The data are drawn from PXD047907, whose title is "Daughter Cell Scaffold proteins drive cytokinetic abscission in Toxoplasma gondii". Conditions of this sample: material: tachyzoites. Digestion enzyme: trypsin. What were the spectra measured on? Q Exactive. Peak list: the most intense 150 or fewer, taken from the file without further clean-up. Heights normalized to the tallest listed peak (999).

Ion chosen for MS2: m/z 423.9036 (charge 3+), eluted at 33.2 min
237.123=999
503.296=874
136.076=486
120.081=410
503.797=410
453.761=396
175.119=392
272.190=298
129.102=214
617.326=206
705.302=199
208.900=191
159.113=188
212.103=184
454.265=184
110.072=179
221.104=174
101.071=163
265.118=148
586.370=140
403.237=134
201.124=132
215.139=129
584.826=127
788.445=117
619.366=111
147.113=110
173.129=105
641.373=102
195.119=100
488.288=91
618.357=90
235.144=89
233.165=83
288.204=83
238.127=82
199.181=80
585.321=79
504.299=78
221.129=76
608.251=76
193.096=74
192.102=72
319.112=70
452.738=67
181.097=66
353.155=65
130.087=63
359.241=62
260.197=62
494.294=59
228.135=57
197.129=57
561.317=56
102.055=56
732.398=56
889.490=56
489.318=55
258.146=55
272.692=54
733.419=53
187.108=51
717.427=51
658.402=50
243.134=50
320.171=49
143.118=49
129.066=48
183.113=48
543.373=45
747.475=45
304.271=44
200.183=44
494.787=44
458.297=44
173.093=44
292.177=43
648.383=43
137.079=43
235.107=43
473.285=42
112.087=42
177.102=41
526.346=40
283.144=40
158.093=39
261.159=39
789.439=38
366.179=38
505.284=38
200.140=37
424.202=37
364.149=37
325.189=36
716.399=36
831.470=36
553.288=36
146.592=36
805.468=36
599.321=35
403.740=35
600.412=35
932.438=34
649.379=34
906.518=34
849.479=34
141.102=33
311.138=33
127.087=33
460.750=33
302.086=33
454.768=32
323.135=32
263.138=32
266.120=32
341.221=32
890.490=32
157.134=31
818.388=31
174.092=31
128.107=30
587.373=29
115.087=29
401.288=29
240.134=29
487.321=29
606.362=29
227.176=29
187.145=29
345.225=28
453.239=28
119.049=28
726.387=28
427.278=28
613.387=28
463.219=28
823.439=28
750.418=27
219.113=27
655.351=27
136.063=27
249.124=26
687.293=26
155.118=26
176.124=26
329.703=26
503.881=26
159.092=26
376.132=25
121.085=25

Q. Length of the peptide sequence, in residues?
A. The peptide is 10 residues long.

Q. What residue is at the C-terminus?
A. R, that is, arginine.

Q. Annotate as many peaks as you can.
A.
112.087  R-NH3 immonium
120.081  F immonium
121.085  F immonium iso1
136.076  Y immonium
137.079  Y immonium iso1
158.093  y1-NH3
173.129  int VT-CO
175.119  y1
176.124  y1 iso1
183.113  int VT-H2O
201.124  int VT
221.129  int TF-CO
235.144  int YV-CO
237.123  a2
238.127  a2 iso1
249.124  int TF
263.138  int YV
265.118  b2
266.120  b2 iso1
272.190  y4 2+
272.692  y4 2+ iso1
329.703  y5 2+
364.149  int TFD
403.237  y6 2+
403.740  y6 2+ iso1
427.278  y3-NH3
453.761  y7 2+
454.265  y7 2+ iso1
454.768  y7 2+ iso2
463.219  int VTFD
494.294  y8-H2O 2+
494.787  y8-NH3 2+
503.296  y8 2+
503.797  y8 2+ iso1
504.299  y8 2+ iso2
526.346  y4-NH3
543.373  y4
584.826  y9 2+
641.373  y5-NH3
658.402  y5
788.445  y6-NH3
805.468  y6
889.490  y7-NH3
890.490  y7-NH3 iso1
906.518  y7

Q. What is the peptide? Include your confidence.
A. TYVTFDVIRR
Probability: 99%

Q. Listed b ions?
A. b2.

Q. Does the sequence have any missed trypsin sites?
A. 1 found, after R9.

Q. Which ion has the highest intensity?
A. m/z 237.123 is assigned as a2, that is, the first 2 residues (TY), charge 1+, minus CO.